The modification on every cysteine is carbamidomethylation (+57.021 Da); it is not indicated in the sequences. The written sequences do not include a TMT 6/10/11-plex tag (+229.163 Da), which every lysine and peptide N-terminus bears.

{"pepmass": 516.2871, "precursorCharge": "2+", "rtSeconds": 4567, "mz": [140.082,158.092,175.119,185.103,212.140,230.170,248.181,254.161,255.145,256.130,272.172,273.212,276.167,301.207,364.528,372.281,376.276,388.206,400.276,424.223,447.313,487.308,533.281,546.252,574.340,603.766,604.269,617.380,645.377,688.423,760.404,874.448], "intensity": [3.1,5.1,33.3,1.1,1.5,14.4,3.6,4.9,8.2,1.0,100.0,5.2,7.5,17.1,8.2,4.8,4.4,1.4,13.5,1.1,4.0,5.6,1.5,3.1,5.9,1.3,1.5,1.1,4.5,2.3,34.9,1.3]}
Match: AVSSADPR
Reliability: 0.99
Modified residues: only the fixed ones | Theoretical neutral mass: 1030.5610 Da | Error: -1.3 ppm | Intensity explained: 84% | Backbone bonds with an ion: 7 of 7 | Source protein: Transforming acidic coiled-coil-containing protein 2 (TACC2, O95359) | Protein's organism: Homo sapiens | Observed mass: 1030.560 Da
Marked peaks: 158.092 y1-NH3, 175.119 y1, 230.170 whole tag, 254.161 y2-H2O, 255.145 y2-NH3, 272.172 y2, 273.212 a1, 301.207 b1, 372.281 a2, 400.276 b2, 487.308 b3, 574.340 b4, 617.380 a5, 645.377 b5, 760.404 b6

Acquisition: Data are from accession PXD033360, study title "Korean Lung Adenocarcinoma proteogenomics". Species of origin: Homo sapiens. Experimental condition: material: lung tissue; clinical group: never-smoker lung adenocarcinoma without EGFR or ALK alteration; extract: tryptic peptides, high-pH reversed-phase fraction, global proteome; fraction: 24. Peptides were produced with trypsin as the protease. Which instrument and fragmentation? Q Exactive and HCD.